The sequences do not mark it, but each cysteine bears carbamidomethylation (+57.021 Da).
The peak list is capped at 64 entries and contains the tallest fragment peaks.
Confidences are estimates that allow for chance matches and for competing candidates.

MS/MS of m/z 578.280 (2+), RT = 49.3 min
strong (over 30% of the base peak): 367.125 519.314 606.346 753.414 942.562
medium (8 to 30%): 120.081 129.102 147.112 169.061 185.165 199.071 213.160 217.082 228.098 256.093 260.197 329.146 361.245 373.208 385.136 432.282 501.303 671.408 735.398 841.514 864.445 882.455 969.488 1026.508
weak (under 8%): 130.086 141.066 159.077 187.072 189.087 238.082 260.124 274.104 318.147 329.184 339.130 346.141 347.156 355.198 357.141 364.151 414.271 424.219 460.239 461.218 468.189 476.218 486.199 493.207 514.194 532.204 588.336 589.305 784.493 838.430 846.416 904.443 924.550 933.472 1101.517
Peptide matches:
#1 EGSEFSSATLK (confidence 0.99)
Chemical formula: C49H78N12O20; Calculated mass: 1154.5455 Da; Backbone bonds with an ion: 10 of 10; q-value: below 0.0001; From protein: 3-hydroxyisobutyryl-CoA hydrolase, mitochondrial (g.31990, A0A1B6H0K1); Protein positions: 278-288; Measured neutral mass: 1154.545 Da
Explained peaks:
606.346 y6
753.414 y7
519.314 y5
882.455 y8
217.082 int. SE
864.445 y8-H2O
147.112 y1
361.245 y3
199.071 int. SE-H2O
256.093 b3-H2O
969.488 y9
385.136 b4-H2O
129.102 y1-H2O
169.061 b2-H2O
260.197 y2
1026.508 y10
432.282 y4
735.398 y7-H2O
120.081 immonium F
501.303 y5-H2O
130.086 y1-NH3
347.156 int. SSAT
414.271 y4-H2O
187.072 b2
189.087 int. SE-CO
588.336 y6-H2O
274.104 b3
532.204 b5-H2O
159.077 a2
364.151 int. SEF
346.141 int. SEF-H2O
260.124 int. SAT
Probable co-eluting peptide: LVTGIGIKPEK (2+, m/z 577.86): b2 213.160, y3 373.208, y6 671.408, y7 784.493, y8 841.514, y9 942.562

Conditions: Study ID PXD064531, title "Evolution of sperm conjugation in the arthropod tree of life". Conditions of this sample: organism: Cuerna striata; material: spermatostyles (pooled from several males); extract: SDS-PAGE gel slice, in-gel tryptic digest; fraction: gel slice 3. The protease here was trypsin. Instrument = Orbitrap Fusion Lumos.